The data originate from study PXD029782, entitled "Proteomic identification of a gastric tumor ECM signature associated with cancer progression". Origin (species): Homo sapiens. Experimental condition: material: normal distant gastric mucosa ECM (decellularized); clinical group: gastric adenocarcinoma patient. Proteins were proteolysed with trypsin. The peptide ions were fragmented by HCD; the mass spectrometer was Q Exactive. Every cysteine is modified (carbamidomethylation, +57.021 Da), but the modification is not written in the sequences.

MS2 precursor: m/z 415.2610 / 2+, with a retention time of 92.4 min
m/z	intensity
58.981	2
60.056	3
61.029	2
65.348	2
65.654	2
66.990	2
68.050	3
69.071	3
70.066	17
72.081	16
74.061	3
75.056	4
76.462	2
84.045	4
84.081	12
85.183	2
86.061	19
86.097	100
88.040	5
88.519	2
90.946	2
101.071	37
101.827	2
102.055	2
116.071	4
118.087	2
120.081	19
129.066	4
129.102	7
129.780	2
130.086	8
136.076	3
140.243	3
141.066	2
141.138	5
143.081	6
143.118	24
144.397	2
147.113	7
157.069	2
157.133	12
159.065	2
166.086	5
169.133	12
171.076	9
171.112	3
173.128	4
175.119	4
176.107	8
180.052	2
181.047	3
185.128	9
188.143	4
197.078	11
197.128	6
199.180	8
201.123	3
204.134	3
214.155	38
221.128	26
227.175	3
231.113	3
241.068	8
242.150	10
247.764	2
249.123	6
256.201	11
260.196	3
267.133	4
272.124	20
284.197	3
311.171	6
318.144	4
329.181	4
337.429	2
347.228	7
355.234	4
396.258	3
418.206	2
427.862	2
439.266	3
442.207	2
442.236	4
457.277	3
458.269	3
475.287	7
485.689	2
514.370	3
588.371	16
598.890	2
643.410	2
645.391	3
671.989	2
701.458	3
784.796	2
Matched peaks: y1 = 147.113; y2 = 260.196; y4 = 475.287; y5 = 588.371; y6 = 701.458; b2 = 242.150; b3 = 355.234; y1-H2O = 129.102; y1-NH3 = 130.086; y4-H2O = 457.277; a1 = 101.071; a2 = 214.155; int LSQ-H2O = 311.171; int LSQ = 329.181; imm. Q-NH3 = 84.045; imm. K-NH3 = 84.081; imm. L/I = 86.097
Rank 1: QILSQLK, probability 40%